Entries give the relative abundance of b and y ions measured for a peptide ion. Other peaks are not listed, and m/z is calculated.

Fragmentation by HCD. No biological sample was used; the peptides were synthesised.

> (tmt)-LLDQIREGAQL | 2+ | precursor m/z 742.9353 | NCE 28
260.160 <8> [y2];
343.254 <42> [b1];
456.338 <22> [b2];
484.808 <13> [b6^2];
549.329 <15> [b7^2];
571.365 <100> [b3];
577.840 <3> [b8^2];
613.359 <9> [b9^2];
673.363 <7> [y6];
677.388 <53> [b10^2];
699.424 <18> [b4];
786.447 <7> [y7];
812.508 <16> [b5];
914.505 <66> [y8];
1029.532 <18> [y9];
1142.616 <24> [y10]

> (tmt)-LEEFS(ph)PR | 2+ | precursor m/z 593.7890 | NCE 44
175.119 <69> [y1];
272.172 <100> [y2];
343.254 <36> [b1];
472.297 <53> [b2];
601.339 <53> [b3];
748.408 <8> [b4]

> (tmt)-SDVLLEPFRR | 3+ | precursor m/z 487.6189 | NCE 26
175.119 <17> [y1];
288.174 <100> [y4^2];
352.696 <9> [y5^2];
409.238 <9> [y6^2];
432.229 <34> [b2];
515.314 <55> [y8^2];
531.298 <29> [b3];
575.341 <37> [y4];
643.869 <23> [b9^2];
644.382 <74> [b4];
704.384 <9> [y5];
757.466 <29> [b5];
817.468 <3> [y6];
886.508 <38> [b6]